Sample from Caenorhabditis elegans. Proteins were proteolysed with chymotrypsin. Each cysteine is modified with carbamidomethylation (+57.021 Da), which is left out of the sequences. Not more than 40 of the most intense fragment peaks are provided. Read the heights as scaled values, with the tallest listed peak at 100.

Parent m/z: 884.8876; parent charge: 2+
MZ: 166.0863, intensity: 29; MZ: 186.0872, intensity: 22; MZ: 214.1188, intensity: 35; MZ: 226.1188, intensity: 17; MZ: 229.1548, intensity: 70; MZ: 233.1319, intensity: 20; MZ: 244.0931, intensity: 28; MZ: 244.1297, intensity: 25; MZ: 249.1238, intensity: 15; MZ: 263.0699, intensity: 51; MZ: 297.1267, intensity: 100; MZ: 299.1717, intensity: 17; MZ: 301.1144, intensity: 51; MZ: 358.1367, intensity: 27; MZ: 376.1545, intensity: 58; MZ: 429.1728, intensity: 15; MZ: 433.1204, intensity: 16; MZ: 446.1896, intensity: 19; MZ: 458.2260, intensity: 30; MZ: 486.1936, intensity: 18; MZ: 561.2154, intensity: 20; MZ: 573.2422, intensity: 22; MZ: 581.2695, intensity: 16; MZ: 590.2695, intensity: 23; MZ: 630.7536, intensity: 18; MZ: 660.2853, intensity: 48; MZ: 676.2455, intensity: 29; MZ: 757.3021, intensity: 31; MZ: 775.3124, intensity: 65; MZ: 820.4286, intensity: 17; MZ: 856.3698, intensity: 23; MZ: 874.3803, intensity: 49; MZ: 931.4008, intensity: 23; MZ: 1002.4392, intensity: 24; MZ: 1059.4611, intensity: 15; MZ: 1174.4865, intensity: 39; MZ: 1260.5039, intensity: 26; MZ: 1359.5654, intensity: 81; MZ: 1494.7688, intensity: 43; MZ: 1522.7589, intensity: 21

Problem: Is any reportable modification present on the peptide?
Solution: No reportable modification.

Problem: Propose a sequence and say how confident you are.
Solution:
#1 VDKDSDDVGAGDQGIMF	firm, 99%

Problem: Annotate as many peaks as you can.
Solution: 166.0863 y1 | 186.0872 int QG | 244.0931 int DQ | 244.1297 int DK | 297.1267 y2 | 299.1717 int QGI | 301.1144 int GDQ | 358.1367 int GDQG | 433.1204 int DSDD | 446.1896 int DKDS | 458.2260 b4 | 660.2853 b6 | 757.3021 b7-H2O | 775.3124 b7 | 856.3698 b8-H2O | 874.3803 b8 | 931.4008 b9 | 1002.4392 b10 | 1059.4611 b11 | 1174.4865 b12 | 1359.5654 b14

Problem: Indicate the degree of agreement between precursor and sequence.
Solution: Error -0.8 ppm vs. calculated m/z 884.8883.

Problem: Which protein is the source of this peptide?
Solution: Probable S-adenosylmethionine synthase 3 (sams-3, P50305), residues 111 to 127; it is shared, with other genes numbering 1.

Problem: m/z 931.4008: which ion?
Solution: The peak at m/z 931.4008 is b9: the first 9 residues (VDKDSDDVG), charge 1+.